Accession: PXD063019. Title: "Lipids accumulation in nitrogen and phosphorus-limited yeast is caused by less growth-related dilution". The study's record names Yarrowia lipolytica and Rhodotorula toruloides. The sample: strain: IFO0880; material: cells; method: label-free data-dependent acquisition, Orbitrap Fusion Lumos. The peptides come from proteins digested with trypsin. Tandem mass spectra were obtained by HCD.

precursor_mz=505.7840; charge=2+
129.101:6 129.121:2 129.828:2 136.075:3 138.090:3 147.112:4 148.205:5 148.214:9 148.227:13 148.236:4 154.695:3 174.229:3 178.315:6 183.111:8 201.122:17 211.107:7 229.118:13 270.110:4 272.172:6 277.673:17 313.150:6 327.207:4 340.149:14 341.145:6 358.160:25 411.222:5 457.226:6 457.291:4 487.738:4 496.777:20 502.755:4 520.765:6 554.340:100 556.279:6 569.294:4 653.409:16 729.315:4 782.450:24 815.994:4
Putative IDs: {"EVEVPGKPR": "high"}
Molecular formula: C44H75N13O14
Precursor mass error: -2.2 ppm
Intensity explained: 69%
Residues the ladder does not order: E1-V2, G6-K7, P8-R9
Matched peaks:
272.172 y2
457.291 y4
554.340 y5
277.673 y5²⁺
653.409 y6
327.207 y6²⁺
782.450 y7
229.118 b2
358.160 b3
457.226 b4
211.107 b2-H2O
340.149 b3-H2O
201.122 a2
496.777 precursor-H2O²⁺